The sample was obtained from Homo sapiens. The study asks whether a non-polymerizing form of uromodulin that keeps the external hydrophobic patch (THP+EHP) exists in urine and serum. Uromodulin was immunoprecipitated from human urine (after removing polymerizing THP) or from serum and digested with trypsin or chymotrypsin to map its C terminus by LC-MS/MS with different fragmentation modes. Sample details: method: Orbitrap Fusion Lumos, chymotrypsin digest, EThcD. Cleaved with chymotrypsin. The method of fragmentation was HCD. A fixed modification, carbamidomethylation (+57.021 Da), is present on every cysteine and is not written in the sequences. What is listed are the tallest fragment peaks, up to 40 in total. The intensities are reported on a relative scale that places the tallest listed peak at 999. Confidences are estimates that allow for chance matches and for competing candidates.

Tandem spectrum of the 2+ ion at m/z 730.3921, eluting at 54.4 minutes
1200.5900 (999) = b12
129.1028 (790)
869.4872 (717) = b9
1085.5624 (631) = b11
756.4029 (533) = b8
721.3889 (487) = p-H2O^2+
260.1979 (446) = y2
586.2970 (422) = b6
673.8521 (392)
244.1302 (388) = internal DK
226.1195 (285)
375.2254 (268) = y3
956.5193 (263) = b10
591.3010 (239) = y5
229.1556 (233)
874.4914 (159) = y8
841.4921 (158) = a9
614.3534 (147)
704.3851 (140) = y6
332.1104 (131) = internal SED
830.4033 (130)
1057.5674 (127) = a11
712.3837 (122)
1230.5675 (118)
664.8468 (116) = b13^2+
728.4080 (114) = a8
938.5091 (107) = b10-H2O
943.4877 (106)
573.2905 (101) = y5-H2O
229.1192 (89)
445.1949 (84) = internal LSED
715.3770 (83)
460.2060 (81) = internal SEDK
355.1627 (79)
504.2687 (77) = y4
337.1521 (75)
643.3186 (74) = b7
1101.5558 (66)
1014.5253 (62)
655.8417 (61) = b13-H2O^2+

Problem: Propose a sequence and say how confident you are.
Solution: GTGRVDGILSEDKL (very strong)

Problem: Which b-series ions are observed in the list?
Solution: b6, b7, b8, b9, b10, b11, b12 and b13.

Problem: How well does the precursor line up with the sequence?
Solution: The expected m/z is 730.3912, making the error +1.2 ppm.

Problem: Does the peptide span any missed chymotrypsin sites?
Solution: 1 found, after L9.

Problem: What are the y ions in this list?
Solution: y2, y3, y4, y5, y6 and y8.